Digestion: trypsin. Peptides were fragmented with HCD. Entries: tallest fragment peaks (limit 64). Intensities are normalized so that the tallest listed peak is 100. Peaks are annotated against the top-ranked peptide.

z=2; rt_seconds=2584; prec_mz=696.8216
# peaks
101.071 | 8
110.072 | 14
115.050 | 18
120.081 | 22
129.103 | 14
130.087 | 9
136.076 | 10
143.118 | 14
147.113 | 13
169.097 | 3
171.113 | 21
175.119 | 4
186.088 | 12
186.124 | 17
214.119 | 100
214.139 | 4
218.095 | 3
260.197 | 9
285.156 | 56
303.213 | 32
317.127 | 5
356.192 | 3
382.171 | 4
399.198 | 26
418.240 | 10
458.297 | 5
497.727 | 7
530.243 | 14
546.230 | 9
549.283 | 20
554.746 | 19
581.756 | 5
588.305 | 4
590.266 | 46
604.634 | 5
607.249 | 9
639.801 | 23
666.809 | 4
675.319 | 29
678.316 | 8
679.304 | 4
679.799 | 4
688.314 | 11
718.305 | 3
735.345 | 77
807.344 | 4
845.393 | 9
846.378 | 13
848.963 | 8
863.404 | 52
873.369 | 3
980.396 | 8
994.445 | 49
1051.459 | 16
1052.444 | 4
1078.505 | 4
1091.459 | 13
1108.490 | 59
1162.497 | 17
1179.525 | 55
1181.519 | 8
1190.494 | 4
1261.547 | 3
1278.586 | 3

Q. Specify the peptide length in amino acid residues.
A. The peptide has 12 residues.

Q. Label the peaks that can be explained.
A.
| m/z | ion |
|---|---|
| 101.071 | imm Q |
| 115.050 | b1 |
| 129.103 | y1-18 |
| 130.087 | y1-17 |
| 143.118 | int VA-28 |
| 147.113 | y1 |
| 171.113 | int VA |
| 186.088 | int AN |
| 186.124 | a2 |
| 214.119 | b2 |
| 285.156 | b3 |
| 303.213 | y2 |
| 317.127 | int ANM |
| 382.171 | b4-17 |
| 399.198 | b4 |
| 418.240 | y3 |
| 497.727 | y8^2 |
| 530.243 | b5 |
| 546.230 | y9-17^2 |
| 549.283 | y4 |
| 554.746 | y9^2 |
| 581.756 | y10-17^2 |
| 590.266 | y10^2 |
| 639.801 | y11^2 |
| 688.314 | precursor-17^2 |
| 735.345 | y6 |
| 845.393 | y7-18 |
| 846.378 | y7-17 |
| 863.404 | y7 |
| 994.445 | y8 |
| 1091.459 | y9-17 |
| 1108.490 | y9 |
| 1162.497 | y10-17 |
| 1179.525 | y10 |
| 1278.586 | y11 |

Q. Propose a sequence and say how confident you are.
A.
#1 (carb)-AVANMQGEMDRK (0.99)